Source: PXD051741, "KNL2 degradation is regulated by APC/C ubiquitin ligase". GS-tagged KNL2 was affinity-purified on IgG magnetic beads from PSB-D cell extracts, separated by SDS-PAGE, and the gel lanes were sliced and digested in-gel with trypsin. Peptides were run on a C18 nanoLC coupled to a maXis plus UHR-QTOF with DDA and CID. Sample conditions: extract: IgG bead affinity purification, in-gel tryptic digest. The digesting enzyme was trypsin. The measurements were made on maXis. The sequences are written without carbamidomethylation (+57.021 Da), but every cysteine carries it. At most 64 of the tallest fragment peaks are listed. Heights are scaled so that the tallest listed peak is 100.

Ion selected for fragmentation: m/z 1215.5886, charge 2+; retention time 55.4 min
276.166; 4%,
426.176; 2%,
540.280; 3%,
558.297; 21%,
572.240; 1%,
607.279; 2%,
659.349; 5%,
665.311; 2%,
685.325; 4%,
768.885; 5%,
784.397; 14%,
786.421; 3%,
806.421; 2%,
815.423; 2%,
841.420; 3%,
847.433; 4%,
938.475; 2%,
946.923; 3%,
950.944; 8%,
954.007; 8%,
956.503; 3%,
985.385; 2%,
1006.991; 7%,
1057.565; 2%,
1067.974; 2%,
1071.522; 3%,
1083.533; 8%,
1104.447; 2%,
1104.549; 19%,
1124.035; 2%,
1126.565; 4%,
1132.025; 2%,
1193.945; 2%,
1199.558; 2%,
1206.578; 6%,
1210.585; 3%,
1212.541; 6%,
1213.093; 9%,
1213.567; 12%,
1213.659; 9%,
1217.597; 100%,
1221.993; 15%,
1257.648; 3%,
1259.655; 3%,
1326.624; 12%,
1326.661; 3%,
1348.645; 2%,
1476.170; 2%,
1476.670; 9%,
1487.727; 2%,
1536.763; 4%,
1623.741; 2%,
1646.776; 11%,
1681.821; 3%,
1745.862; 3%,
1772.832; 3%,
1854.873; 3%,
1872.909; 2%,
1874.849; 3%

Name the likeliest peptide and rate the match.
WAGEQLVGIEQDPSNFTPANTR
Posterior probability: 0.99

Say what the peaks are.
y5 (558.297) | y10 (1104.549) | b7 (784.397) | b12 (1326.624) | y15 (1646.776) | y13 (1476.670) | b10 (1083.533) | parent-H2O^2 (1206.578) | y6 (659.349) | b6 (685.325) | y2 (276.166) | y16 (1745.862) | y5-H2O (540.280) | b8 (841.420) | b17-H2O (1854.873) | y7 (806.421) | b4-H2O (426.176) | b17 (1872.909) | y12-H2O^2 (665.311) | b5 (572.240)